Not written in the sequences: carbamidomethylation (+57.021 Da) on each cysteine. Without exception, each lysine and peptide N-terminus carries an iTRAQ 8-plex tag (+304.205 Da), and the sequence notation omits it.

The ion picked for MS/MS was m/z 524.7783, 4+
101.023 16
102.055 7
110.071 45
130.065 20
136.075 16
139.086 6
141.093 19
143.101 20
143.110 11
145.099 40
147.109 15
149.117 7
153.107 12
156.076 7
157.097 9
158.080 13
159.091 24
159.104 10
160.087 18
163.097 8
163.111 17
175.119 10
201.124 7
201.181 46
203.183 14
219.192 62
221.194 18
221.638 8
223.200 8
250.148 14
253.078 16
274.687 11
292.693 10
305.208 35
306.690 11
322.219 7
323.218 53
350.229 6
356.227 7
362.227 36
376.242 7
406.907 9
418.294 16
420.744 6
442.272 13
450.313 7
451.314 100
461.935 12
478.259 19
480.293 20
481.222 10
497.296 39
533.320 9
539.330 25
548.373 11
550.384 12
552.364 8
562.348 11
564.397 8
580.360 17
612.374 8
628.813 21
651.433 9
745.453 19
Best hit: HGIVEDWDLM[Oxidation]EK
Estimated probability: 95%
Modifications: oxidation on M10
Calculated monoisotopic mass: 2095.0870 Da
Precursor mass error: -1.4 ppm
Share of listed intensity explained: 31%
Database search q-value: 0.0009
Taxon: Penaeus vannamei
Precursor neutral mass: 2095.084 Da
Order not fixed by the main ion series: W7-D8, L9-M10
Fragment ions: 451.31 y1, 110.07 immonium H, 305.21 whole tag, 159.09 immonium W, 628.81 b8^2+, 478.26 b6^2+, 580.36 y2, 250.15 b2^2+, 442.27 b1, 562.35 y2-H2O, 306.69 b3^2+, 612.37 b3, 221.64 b1^2+, 102.06 immonium E, 356.23 b4^2+, 420.74 b5^2+

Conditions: The sample was prepared from Penaeus vannamei. The sample: material: hepatopancreas; treatment: white spot syndrome virus infection; time: 12 h post infection. Peptides were produced with trypsin as the protease. The measurements were made on Q Exactive HF.